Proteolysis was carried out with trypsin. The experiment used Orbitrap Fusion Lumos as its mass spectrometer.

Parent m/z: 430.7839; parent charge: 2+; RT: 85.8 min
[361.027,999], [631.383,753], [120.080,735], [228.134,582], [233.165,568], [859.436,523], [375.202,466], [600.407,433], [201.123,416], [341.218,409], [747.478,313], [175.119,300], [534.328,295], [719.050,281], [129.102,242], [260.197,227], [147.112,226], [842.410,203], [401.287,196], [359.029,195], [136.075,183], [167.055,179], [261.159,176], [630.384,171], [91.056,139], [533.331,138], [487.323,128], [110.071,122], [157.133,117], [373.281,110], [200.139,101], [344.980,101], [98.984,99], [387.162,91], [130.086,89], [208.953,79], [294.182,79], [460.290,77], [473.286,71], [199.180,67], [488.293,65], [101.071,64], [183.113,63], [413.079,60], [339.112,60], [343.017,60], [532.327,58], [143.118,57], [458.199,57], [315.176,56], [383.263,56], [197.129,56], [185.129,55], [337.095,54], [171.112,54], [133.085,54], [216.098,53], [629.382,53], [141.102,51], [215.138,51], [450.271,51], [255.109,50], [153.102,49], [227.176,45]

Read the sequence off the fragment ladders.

The precursor's neutral mass is 859.553 Da, given m/z 430.7839 and charge 2+.

y ions: C-terminus first, starting mass water plus a proton (19.018):
y1 147.112: +128.094 = K
y2 260.197: +113.085 = L/I
y3 373.281: +113.084 = L/I
y4 487.323: +114.042 = N
y5 600.407: +113.084 = L/I
y6 747.478: +147.071 = F
Last y ion to whole peptide (MH+): 113.08 = L/I

The peptide comes out as LFLNIIK, calculated mass 859.553 Da. These steps cannot tell L from I.

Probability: 0.99
Fragment matches: y1 = 147.112 | y2 = 260.197 | y3 = 373.281 | y4 = 487.323 | y5 = 600.407 | y6 = 747.478 | b2 = 261.159 | y1-H2O = 129.102 | y1-NH3 = 130.086 | a2 = 233.165 | int. LNI = 341.218 | int. FLN = 375.202 | imm F = 120.080